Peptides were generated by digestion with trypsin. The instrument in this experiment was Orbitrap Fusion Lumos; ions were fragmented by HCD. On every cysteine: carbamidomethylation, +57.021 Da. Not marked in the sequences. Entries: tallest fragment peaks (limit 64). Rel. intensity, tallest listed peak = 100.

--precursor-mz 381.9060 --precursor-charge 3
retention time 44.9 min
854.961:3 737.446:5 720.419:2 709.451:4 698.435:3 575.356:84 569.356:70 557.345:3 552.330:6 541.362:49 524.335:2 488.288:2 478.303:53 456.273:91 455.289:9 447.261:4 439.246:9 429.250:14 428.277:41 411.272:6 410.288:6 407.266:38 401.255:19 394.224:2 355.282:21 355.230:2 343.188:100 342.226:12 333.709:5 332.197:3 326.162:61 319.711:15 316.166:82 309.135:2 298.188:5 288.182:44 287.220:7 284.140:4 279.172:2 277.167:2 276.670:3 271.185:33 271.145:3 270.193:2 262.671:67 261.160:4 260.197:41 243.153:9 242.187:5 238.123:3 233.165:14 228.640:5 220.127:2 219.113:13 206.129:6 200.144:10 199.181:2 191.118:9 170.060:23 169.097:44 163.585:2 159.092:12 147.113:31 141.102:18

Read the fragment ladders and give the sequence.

Precursor: m/z 381.9060; charge: 3+; neutral mass: 1142.696 Da.

Take water plus a proton (19.018) as the start and read the y series from the C-terminus:
y1 147.113: +128.095 = K
y2 260.197: +113.084 = L/I
y3 407.266: +147.069 = F
y4 478.303: +71.037 = A
y5 575.356: +97.053 = P
Last y ion to MH+: 568.35 = a gap of unknown composition

From the N-terminus, the b series, with one proton (1.007) as its origin:
b2 343.188: +342.181 = a mass that would fit R + W
b3 456.273: +113.085 = L/I
b4 569.356: +113.083 = L/I
b6 737.446: +168.090 = a mass that would fit A + P
Taking water and the last b ion from MH+ leaves 388.25 = a gap of unknown composition

Sequence with mass gaps: [gap 342.181]LLPAFLK. Mass does not tell L from I, so L stands for either.

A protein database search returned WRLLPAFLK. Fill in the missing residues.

WR accounts for the 342.181 gap (calc. 342.180).
Total: 1142.696 Da calculated, 1142.696 Da from the precursor.

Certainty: firm
Assignments: internal PA-28 at 141.102, y(1) at 147.113, imm W at 159.092, b(2)-17^2 at 163.585, internal PA at 169.097, internal AF-28 at 191.118, internal AF at 219.113, b(3)-17^2 at 220.127, b(3)^2 at 228.640, internal FL-28 at 233.165, y(2)-18 at 242.187, y(2) at 260.197, internal FL at 261.160, internal RL at 270.193, b(4)-17^2 at 276.670, y(5)^2 at 288.182, internal PAF at 316.166, b(2)-17 at 326.162, internal AFL at 332.197, b(5)^2 at 333.709, b(2) at 343.188, y(3) at 407.266, a(3) at 428.277, internal LPAF at 429.250, b(3)-17 at 439.246, b(3) at 456.273, y(4) at 478.303, a(4) at 541.362, b(4)-17 at 552.330, b(4) at 569.356, y(5) at 575.356, a(6) at 709.451, b(6)-17 at 720.419, b(6) at 737.446